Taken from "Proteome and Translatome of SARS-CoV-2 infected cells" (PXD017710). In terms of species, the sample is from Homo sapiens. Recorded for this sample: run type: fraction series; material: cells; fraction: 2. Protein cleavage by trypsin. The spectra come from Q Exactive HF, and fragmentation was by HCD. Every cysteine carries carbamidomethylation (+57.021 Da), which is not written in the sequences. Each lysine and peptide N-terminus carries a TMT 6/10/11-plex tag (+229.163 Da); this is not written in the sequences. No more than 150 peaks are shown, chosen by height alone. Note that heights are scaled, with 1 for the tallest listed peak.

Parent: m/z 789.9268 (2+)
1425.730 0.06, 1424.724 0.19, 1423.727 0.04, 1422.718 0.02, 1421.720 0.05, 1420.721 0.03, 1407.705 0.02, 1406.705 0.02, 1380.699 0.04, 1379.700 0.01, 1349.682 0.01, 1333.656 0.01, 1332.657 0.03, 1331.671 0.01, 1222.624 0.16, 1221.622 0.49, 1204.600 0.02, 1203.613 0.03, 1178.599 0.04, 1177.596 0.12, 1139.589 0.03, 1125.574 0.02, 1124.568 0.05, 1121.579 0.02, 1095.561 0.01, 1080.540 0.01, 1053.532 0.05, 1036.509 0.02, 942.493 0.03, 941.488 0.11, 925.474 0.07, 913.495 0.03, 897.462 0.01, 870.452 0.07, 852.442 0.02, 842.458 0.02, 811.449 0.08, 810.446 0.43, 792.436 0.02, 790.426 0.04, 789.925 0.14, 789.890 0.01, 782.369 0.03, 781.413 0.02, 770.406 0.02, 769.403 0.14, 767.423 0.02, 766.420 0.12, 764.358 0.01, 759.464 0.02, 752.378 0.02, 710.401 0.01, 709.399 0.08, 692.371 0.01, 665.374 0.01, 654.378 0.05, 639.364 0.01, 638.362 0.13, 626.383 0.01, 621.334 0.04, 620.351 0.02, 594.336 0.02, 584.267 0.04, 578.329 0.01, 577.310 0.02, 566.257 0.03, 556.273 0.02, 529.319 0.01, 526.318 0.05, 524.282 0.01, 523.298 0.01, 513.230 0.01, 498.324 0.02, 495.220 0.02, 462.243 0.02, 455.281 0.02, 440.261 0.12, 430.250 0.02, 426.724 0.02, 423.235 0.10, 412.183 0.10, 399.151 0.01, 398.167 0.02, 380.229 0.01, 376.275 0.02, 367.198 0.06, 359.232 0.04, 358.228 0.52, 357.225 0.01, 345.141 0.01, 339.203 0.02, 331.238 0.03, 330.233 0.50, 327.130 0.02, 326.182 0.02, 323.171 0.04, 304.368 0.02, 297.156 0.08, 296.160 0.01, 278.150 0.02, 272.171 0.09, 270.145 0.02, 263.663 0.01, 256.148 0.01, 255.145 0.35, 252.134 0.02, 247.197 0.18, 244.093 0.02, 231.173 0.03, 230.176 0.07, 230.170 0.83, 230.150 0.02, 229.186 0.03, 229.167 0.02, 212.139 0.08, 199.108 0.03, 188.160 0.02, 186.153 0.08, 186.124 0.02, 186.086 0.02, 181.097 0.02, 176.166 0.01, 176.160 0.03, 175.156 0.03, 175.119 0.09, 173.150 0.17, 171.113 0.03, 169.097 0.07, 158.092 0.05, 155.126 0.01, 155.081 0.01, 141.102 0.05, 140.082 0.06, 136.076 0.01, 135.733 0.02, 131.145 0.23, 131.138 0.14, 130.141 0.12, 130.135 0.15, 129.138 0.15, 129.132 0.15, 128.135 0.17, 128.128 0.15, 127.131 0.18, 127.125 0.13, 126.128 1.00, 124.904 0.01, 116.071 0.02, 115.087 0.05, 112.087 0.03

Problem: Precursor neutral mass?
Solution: The calculation (m/z − 1.00728) × 2 returns 1577.839 Da.

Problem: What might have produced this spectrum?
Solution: QPAQDTAPTPAPR 99%

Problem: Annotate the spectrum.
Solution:
y1 175.119
y2 272.171
y4 440.261
y6 638.362
y7 709.399
y8 810.446
y9 925.474
y10 1053.532
y11 1124.568
y12 1221.622
b1 358.228
b2 455.281
b3 526.318
b4 654.378
b5 769.403
b6 870.452
b7 941.488
b9 1139.589
y1-NH3 158.092
y2-NH3 255.145
y3-NH3 326.182
y4-NH3 423.235
y5-H2O 523.298
y5-NH3 524.282
y6-H2O 620.351
y6-NH3 621.334
y7-NH3 692.371
y8-H2O 792.436
y10-NH3 1036.509
y12-H2O 1203.613
y12-NH3 1204.600
b5-NH3 752.378
b6-H2O 852.442
b9-H2O 1121.579
a1 330.233
a3 498.324
a4 626.383
a6 842.458
a7 913.495
prec-NH3++ 781.413
prec++ 789.925
PA-CO internal 141.102
PA internal 169.097
PT-CO internal 171.113
PT-H2O internal 181.097
PT internal 199.108
QD internal 244.093
TAP-H2O internal 252.134
TAP internal 270.145
PTP-H2O internal 278.150
PTP internal 296.160
PAQ internal 297.156
QDT-H2O internal 327.130
QDT internal 345.141
APTP internal 367.198
PAQD internal 412.183
PAQDT internal 513.230
PAQDTA internal 584.267
immonium R-NH3 112.087
whole tag 230.170
tag reporter 126.128
tag reporter 127.125
tag reporter 127.131
tag reporter 128.128
tag reporter 128.135
tag reporter 129.132
tag reporter 129.138
tag reporter 130.135
tag reporter 130.141
tag reporter 131.138
tag reporter 131.145
whole tag M+1 231.173
y2-NH3 M+1 256.148
a1 M+1 331.238
b1 M+1 359.232
y6 M+1 639.364
y7 M+1 710.401
b5 M+1 770.406
prec++ M+1 790.426
y8 M+1 811.449
b7 M+1 942.493
y11 M+1 1125.574
y12 M+1 1222.624

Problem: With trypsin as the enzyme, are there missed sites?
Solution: None.

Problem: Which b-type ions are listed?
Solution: b1, b2, b3, b4, b5, b6, b7 and b9.

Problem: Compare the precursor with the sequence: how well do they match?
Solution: The calculated m/z comes out at 789.9255, for an error of +1.6 ppm.

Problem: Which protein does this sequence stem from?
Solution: EH domain-binding protein 1-like protein 1 (EHBP1L1, Q8N3D4), residues 293 to 305.